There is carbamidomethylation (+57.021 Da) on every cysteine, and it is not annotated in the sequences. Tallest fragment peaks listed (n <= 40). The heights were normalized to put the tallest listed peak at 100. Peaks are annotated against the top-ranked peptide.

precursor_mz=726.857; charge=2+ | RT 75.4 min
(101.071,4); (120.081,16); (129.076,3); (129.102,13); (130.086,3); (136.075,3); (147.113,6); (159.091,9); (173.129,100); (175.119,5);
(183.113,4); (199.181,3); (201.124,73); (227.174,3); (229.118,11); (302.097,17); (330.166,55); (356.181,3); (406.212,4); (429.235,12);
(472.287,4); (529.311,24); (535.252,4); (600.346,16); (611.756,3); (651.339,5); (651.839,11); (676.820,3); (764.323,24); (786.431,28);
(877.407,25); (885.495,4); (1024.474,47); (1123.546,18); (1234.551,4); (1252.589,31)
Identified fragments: 147.11: y1 +K, 406.21: y3 +QM, 535.25: y4 +E, 764.32: y6 +ND, 877.41: y7 +L, 1024.47: y8 +F, 1123.55: y9 +V, 1252.59: y10 +E, 201.12: b2 +TV, 330.17: b3 +E, 429.24: b4 +V, 129.10: y1-18, 130.09: y1-17, 183.11: b2-18, 173.13: a2, 229.12: internal-VE, 101.07: imm. Q, 120.08: imm. F
Candidates:
* TVEVFLNDEQMK (99%)
Mods: none
Elemental formula: C63H101N15O22S
Calculated mass: 1451.6966 Da
Intensity explained: 76%
Cleavages seen: 8 of 11
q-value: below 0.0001
Precursor neutral mass: 1451.699 Da
Residues the ladder does not order: T1-V2, N7-D8, Q10-M11

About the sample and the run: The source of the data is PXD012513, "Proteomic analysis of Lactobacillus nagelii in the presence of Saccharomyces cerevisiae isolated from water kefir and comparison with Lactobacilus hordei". Cultures TCA-precipitated, acetone washed, urea lysis with glass-bead disruption, DTT reduction, chloroacetamide alkylation, trypsin digestion, C18 desalting; nanoLC C18 120 min gradient on Q Exactive HF, data-dependent HCD, label-free. Experimental condition: organism: Liquorilactobacillus hordei; strain: TMW 1.1822; material: whole culture cells; treatment: none (single culture); time: 10 hour; medium: water kefir medium. enzyme=trypsin. Setup: Q Exactive HF, HCD.